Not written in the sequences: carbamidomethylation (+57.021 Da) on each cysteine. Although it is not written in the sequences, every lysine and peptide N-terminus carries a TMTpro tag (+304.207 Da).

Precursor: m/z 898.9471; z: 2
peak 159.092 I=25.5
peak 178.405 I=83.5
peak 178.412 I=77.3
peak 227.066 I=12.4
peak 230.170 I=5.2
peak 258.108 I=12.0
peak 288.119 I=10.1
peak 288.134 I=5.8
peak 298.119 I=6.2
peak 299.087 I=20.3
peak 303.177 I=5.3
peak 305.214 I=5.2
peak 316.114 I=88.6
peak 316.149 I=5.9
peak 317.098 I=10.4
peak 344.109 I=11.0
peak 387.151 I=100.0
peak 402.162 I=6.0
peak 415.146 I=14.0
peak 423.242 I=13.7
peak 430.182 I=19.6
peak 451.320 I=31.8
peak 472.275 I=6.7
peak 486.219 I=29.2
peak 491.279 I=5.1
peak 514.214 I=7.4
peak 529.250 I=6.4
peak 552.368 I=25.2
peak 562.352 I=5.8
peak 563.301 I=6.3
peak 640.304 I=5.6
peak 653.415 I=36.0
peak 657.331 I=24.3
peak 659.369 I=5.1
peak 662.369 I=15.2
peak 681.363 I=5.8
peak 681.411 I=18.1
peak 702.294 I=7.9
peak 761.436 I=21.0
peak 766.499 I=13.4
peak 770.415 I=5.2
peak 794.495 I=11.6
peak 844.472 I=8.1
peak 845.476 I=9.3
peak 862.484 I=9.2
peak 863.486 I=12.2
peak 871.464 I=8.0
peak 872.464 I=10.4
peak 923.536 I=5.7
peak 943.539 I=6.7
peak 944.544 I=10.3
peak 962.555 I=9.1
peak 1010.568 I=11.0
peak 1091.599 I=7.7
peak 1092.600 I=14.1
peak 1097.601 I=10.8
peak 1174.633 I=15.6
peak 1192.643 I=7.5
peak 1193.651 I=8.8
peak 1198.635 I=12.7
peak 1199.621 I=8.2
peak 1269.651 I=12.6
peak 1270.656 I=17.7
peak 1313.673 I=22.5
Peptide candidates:
* EEVVTVETWQEGS, 60%
* something else, 40%
Neutral mass: 1795.880 Da
What each peak is:
peak 159.092 I=25.5 = W immonium
peak 178.405 I=83.5 = n/a
peak 178.412 I=77.3 = n/a
peak 227.066 I=12.4 = n/a
peak 230.170 I=5.2 = n/a
peak 258.108 I=12.0 = n/a
peak 288.119 I=10.1 = n/a
peak 288.134 I=5.8 = n/a
peak 298.119 I=6.2 = n/a
peak 299.087 I=20.3 = n/a
peak 303.177 I=5.3 = n/a
peak 305.214 I=5.2 = tag ion
peak 316.114 I=88.6 = n/a
peak 316.149 I=5.9 = n/a
peak 317.098 I=10.4 = n/a
peak 344.109 I=11.0 = n/a
peak 387.151 I=100.0 = n/a
peak 402.162 I=6.0 = y4-H2O+
peak 415.146 I=14.0 = n/a
peak 423.242 I=13.7 = n/a
peak 430.182 I=19.6 = n/a
peak 451.320 I=31.8 = n/a
peak 472.275 I=6.7 = n/a
peak 486.219 I=29.2 = n/a
peak 491.279 I=5.1 = n/a
peak 514.214 I=7.4 = n/a
peak 529.250 I=6.4 = n/a
peak 552.368 I=25.2 = n/a
peak 562.352 I=5.8 = n/a
peak 563.301 I=6.3 = b2+
peak 640.304 I=5.6 = n/a
peak 653.415 I=36.0 = n/a
peak 657.331 I=24.3 = n/a
peak 659.369 I=5.1 = n/a
peak 662.369 I=15.2 = b3+
peak 681.363 I=5.8 = n/a
peak 681.411 I=18.1 = n/a
peak 702.294 I=7.9 = n/a
peak 761.436 I=21.0 = b4+
peak 766.499 I=13.4 = n/a
peak 770.415 I=5.2 = n/a
peak 794.495 I=11.6 = n/a
peak 844.472 I=8.1 = b5-H2O+
peak 845.476 I=9.3 = n/a
peak 862.484 I=9.2 = b5+
peak 863.486 I=12.2 = n/a
peak 871.464 I=8.0 = n/a
peak 872.464 I=10.4 = n/a
peak 923.536 I=5.7 = n/a
peak 943.539 I=6.7 = b6-H2O+
peak 944.544 I=10.3 = n/a
peak 962.555 I=9.1 = n/a
peak 1010.568 I=11.0 = n/a
peak 1091.599 I=7.7 = n/a
peak 1092.600 I=14.1 = n/a
peak 1097.601 I=10.8 = n/a
peak 1174.633 I=15.6 = n/a
peak 1192.643 I=7.5 = n/a
peak 1193.651 I=8.8 = n/a
peak 1198.635 I=12.7 = n/a
peak 1199.621 I=8.2 = n/a
peak 1269.651 I=12.6 = n/a
peak 1270.656 I=17.7 = n/a
peak 1313.673 I=22.5 = n/a

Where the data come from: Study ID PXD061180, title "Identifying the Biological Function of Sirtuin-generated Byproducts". Species: Homo sapiens. The proteins were cleaved with trypsin. MS2 spectra: HCD, acquired on Orbitrap Fusion Lumos.